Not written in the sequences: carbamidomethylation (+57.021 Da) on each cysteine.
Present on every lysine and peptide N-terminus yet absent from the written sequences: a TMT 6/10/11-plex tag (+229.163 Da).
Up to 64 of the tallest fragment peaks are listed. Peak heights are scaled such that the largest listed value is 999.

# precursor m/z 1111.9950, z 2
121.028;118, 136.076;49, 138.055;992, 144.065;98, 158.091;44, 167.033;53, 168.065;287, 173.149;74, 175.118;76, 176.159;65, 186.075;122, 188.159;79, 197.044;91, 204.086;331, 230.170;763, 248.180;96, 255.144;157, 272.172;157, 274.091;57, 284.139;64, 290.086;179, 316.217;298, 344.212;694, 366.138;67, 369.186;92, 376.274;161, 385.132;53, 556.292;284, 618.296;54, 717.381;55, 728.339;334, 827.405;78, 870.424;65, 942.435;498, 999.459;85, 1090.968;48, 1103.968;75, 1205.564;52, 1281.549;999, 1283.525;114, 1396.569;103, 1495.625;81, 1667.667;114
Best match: NPDGDVN(+0.98)GPWCYTMNPR
Conf.: 99%
Modifications: deamidation on N7; Formula: C92[13C]4H140N25[15N]O31S2; Intensity explained: 61%; Bonds covered: 9 of 16; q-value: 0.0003; Source protein: Plasminogen (PLG, P06868); Precursor neutral mass: 2221.975 Da
What each peak is: 1281.549: y10, 230.170: intact tag, 344.212: b1, 942.435: b7, 728.339: b5, 316.217: a1, 556.292: b3, 255.144: y2-17, 272.172: y2, 1667.667: y14, 1396.569: y11, 369.186: y3-17, 999.459: b8, 1495.625: y12, 827.405: b6, 175.118: y1, 284.139: internal PW, 618.296: y5, 385.132: internal PDGD, 136.076: Y immonium, 158.091: y1-17

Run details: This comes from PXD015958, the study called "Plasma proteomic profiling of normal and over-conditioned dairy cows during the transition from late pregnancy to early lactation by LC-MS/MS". Organism: Bos taurus. Conditions of this sample: strain: Holstein; material: blood plasma. Enzymatic digestion was performed using trypsin. Spectra from Q Exactive Plus.